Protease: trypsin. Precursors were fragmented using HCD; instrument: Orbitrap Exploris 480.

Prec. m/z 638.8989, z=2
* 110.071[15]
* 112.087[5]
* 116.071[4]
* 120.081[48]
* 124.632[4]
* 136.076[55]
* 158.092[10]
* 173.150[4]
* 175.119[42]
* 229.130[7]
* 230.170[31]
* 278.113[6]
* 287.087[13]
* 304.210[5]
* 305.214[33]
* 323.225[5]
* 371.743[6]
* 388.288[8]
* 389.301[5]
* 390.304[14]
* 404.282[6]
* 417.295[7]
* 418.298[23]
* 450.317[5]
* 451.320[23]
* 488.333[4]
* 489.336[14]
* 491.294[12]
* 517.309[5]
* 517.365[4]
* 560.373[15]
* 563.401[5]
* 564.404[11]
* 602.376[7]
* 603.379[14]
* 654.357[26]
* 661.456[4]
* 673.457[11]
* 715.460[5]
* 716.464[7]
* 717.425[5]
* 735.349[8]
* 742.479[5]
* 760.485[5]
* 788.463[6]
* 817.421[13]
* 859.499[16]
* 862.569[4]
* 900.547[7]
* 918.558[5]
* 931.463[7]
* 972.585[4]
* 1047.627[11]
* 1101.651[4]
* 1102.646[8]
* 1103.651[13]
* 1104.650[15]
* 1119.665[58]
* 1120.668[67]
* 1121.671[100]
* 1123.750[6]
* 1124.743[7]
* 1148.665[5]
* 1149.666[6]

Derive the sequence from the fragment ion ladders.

In neutral form, the 2+ precursor at m/z 638.8989 has a mass of 1275.783 Da.

Reading from the C-terminal end, the y series starts at water plus a proton (19.018):
y1 175.119: +156.101 = R
y ion 517.309: +342.190 = tentatively R + W, order unknown
y ion 717.425: +200.116 = tentatively L/I + S, or T + V, order unknown
y ion 788.463: +71.038 = A
y ion 859.499: +71.036 = A
Difference between MH+ and the last y ion: 417.29 = L/I with the terminal +304.21

b series | from N-terminus | start H+ (1.007):
b1 418.298: +417.291 = L/I with the terminal +304.21
b2 489.336: +71.038 = A
b3 560.373: +71.037 = A
b4 673.457: +113.084 = L/I
b5 760.485: +87.028 = S
b7 918.558: +158.073 = tentatively A + S, or G + T, order unknown
What remains between the final b ion and the whole peptide (MH+, less water)? 340.22 = a gap of unknown composition

Across the two ladders, b 918.558 to the complement of y 175.119: 184.12 = tentatively A + L/I, order unknown

The steps fix [TMTpro]-LAALS[158.073 Da][184.12 Da]R, where a mass stands for residues that they leave open. L stands for leucine or isoleucine, which have the same mass.

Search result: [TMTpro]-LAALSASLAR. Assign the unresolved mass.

158.073 Da is AS, whose residues add up to 158.069.
184.12 Da is LA, whose residues add up to 184.121.
Peptide mass: 1275.784 Da (calculated).

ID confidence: high, 99%
What each peak is:
175.119	y1
305.214	tag ion
418.298	b1
859.499	y9
560.373	b3
489.336	b2
390.304	a1
673.457	b4
158.092	y1-17
229.130	y2-17
900.547	b7-18
788.463	y8
742.479	b5-18
112.087	Imm-R-17
918.558	b7
760.485	b5
517.309	y5
717.425	y7